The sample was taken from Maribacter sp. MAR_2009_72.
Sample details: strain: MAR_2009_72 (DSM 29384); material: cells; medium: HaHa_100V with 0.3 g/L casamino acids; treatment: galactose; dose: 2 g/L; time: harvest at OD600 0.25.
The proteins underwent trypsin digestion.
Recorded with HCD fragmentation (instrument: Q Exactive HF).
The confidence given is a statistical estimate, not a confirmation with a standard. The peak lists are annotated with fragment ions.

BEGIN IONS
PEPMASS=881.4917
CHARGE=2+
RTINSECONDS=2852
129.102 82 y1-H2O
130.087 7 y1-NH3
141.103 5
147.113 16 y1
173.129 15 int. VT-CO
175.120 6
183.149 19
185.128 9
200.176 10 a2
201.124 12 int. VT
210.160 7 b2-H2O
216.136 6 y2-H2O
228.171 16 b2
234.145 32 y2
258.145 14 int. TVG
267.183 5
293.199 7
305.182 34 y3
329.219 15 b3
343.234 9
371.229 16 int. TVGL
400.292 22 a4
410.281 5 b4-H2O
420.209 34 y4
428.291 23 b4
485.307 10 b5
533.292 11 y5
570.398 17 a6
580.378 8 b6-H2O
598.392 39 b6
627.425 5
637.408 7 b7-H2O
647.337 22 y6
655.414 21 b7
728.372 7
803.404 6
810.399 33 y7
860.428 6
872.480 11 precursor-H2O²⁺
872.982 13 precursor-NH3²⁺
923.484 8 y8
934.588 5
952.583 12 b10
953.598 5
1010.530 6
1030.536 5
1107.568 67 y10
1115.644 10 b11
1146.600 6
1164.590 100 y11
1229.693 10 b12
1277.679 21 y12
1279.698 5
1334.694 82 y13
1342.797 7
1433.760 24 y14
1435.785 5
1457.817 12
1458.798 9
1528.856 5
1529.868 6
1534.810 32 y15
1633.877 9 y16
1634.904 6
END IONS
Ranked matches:
* KVTVGLGPSIYNIDASK: 85%
* KVTVGLGPSIYNLDASK: 15%
Mass alone cannot separate the I and L versions.
Formula: C79H132N20O25
Calculated mass: 1760.9672 Da
Cleavages seen: 15 of 16
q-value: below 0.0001